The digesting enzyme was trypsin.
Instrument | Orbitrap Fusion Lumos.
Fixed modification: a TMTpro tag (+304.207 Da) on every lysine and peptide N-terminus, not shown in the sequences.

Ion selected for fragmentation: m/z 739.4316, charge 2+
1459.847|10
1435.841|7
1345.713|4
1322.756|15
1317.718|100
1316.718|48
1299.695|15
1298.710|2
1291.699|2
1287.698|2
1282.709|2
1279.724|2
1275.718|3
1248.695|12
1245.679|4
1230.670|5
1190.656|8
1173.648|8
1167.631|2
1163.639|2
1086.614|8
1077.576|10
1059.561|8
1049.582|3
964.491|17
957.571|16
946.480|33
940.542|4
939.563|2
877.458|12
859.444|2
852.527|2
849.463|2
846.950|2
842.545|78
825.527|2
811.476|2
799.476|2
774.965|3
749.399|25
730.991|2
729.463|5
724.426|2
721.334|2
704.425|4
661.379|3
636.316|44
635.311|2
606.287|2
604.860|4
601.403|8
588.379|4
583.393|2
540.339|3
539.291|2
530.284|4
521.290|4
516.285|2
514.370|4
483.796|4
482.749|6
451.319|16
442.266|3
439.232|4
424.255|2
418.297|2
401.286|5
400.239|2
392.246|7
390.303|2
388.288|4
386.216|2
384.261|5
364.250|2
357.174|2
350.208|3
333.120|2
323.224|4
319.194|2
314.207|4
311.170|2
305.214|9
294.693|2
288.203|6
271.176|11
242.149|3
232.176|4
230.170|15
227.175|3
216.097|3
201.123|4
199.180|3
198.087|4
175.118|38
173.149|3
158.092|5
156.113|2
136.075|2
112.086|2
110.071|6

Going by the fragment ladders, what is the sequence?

Precursor (2+) at m/z 739.4316: neutral mass 1476.849 Da.

The y-ion series, read from the C-terminus, with a start of 19.018 (water plus a proton):
y1 175.118: +156.100 = R
y2 288.203: +113.085 = L/I
y3 401.286: +113.083 = L/I
y4 514.370: +113.084 = L/I
y5 601.403: +87.033 = S
y6 729.463: +128.060 = Q
y7 842.545: +113.082 = L/I
y8 957.571: +115.026 = D
y9 1086.614: +129.043 = E
Subtract the last y ion from the whole peptide (MH+): 391.24 = S with the terminal +304.21

b series, read from the N-terminus, starting from a proton (1.007):
b1 392.246: +391.239 = S with the terminal +304.21
b2 521.290: +129.044 = E
b3 636.316: +115.026 = D
b4 749.399: +113.083 = L/I
b5 877.458: +128.059 = Q
b6 964.491: +87.033 = S
b7 1077.576: +113.085 = L/I
b8 1190.656: +113.080 = L/I
Last b -> MH+ - H2O (whole peptide): 269.19 = possibly L/I + R

Sequence matched: SEDLQSLLLR (theoretical mass 1476.847 Da). Note that the steps do not separate L from I.

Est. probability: 0.99
Assigned peaks: 175.118 is y1 +R, 288.203 is y2 +L, 401.286 is y3 +L, 514.370 is y4 +L, 601.403 is y5 +S, 729.463 is y6 +Q, 842.545 is y7 +L, 957.571 is y8 +D, 1086.614 is y9 +E, 392.246 is b1 +S, 521.290 is b2 +E, 636.316 is b3 +D, 749.399 is b4 +L, 877.458 is b5 +Q, 964.491 is b6 +S, 1077.576 is b7 +L, 1190.656 is b8 +L, 158.092 is y1-NH3, 271.176 is y2-NH3, 384.261 is y3-NH3, 583.393 is y5-H2O, 939.563 is y8-H2O, 940.542 is y8-NH3, 859.444 is b5-H2O, 946.480 is b6-H2O, 1059.561 is b7-H2O, 364.250 is a1, 849.463 is a5, 1049.582 is a7, 198.087 is int(QS-H2O), 199.180 is int(LL-CO), 201.123 is int(SL), 216.097 is int(QS), 227.175 is int(LL), 242.149 is int(LQ), 314.207 is int(SLL), 357.174 is int(DLQ), 442.266 is int(LQSL), 112.086 is immonium R-NH3, 305.214 is whole tag